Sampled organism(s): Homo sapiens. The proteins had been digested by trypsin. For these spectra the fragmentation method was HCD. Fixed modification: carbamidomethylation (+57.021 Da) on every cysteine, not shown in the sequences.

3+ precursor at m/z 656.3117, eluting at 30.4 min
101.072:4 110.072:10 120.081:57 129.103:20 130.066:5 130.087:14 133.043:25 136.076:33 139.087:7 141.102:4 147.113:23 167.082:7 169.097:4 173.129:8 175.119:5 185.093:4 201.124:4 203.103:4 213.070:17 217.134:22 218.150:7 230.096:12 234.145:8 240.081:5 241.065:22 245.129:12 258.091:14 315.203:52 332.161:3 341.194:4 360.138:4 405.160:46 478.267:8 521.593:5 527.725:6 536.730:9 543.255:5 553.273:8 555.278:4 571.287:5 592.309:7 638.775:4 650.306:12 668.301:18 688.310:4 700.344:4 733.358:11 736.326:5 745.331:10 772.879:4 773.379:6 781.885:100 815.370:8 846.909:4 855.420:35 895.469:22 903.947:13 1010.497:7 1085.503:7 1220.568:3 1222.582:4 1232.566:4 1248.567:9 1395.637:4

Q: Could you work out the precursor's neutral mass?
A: A neutral mass of 1965.913 Da follows from (m/z − 1.00728) × 3.

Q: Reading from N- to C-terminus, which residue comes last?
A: K, that is, lysine.

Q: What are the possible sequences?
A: CPFPSRPDN(deam)GFVNYPAK
P(correct): 99%

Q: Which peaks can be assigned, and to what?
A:
  147.113 y1
  218.150 y2
  315.203 y3
  478.267 y4
  592.309 y5
  895.469 y8
  1010.497 y9
  1222.582 y11
  733.358 y13²⁺
  781.885 y14²⁺
  521.593 y14³⁺
  855.420 y15²⁺
  903.947 y16²⁺
  258.091 b2
  405.160 b3
  536.730 b9²⁺
  638.775 b11²⁺
  688.310 b12²⁺
  129.103 y1-H2O
  130.087 y1-NH3
  201.124 y2-NH3
  772.879 y14-H2O²⁺
  773.379 y14-NH3²⁺
  846.909 y15-NH3²⁺
  240.081 b2-H2O
  527.725 b9-H2O²⁺
  736.326 b13-H2O²⁺
  133.043 a1
  230.096 a2
  650.306 parent-H2O³⁺
  141.102 internal PA-CO
  167.082 internal PS-H2O
  169.097 internal PA
  185.093 internal PS
  217.134 internal PF-CO
  245.129 internal PF
  332.161 internal FPS
  341.194 internal PSR
  553.273 internal PSRPD
  668.301 internal PSRPDN(deam)
  120.081 imm(F)
  136.076 imm(Y)